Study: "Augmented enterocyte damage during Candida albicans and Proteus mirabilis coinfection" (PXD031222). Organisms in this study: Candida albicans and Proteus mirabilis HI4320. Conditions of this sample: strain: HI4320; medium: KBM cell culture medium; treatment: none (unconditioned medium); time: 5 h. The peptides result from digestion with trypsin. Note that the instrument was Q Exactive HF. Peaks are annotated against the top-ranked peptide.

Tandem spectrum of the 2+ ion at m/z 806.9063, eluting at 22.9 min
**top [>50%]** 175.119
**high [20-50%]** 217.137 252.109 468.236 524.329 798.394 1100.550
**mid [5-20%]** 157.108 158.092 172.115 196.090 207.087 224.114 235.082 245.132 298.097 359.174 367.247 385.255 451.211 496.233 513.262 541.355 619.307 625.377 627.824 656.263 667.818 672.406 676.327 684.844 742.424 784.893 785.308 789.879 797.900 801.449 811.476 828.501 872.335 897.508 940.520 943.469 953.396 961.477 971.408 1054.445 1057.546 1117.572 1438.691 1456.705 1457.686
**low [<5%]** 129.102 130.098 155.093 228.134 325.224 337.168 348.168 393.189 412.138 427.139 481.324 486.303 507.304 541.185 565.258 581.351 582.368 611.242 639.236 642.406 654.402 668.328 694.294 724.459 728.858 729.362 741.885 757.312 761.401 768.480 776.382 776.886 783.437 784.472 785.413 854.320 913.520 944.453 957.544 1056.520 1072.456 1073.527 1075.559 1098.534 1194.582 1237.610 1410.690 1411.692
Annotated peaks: 175.119 is y1 +R; 541.355 is y4 +PLR; 642.406 is y5 +T; 828.501 is y7 +SV; 957.544 is y8 +E; 1117.572 is y9 +C(+57.02); 627.824 is y10^2 +H; 684.844 is y11^2 +N; 245.132 is b2 +ML; 359.174 is b3 +N; 496.233 is b4 +H; 656.263 is b5 +C(+57.02); 785.308 is b6 +E; 872.335 is b7 +S; 971.408 is b8 +V; 1072.456 is b9 +T; 1438.691 is b12 +PLR; 157.108 is y1-H2O; 158.092 is y1-NH3; 524.329 is y4-NH3; 625.377 is y5-NH3; 811.476 is y7-NH3; 940.520 is y8-NH3; 1100.550 is y9-NH3; 1237.610 is y10-NH3; 619.307 is y10-NH3^2; 676.327 is y11-NH3^2; 639.236 is b5-NH3; 854.320 is b7-H2O; 953.396 is b8-H2O; 1054.445 is b9-H2O; 217.137 is a2; 468.236 is a4; 757.312 is a6; 1410.690 is a12; 797.900 is parent-H2O^2; 798.394 is parent-NH3^2; 224.114 is NH-CO internal; 228.134 is LN internal; 252.109 is NH internal; 298.097 is HC(+57.02) internal; 367.247 is PLR internal; 412.138 is NHC(+57.02) internal; 427.139 is HC(+57.02)E internal; 541.185 is NHC(+57.02)E internal; 1411.692 is a12 isotope
Putative peptide: MLNHC(+57.02)ESVTPLRR
How sure: 0.99
Error: +0.4 ppm
Share of listed intensity explained: 68%
Source protein: Enoyl-[acyl-carrier-protein] reductase [NADH] (fabI, B4EWL3)
Location: 206-218
Protein's organism: Proteus mirabilis
Precursor neutral mass: 1611.798 Da
Residues the ladder does not order: M1-L2, P10-R12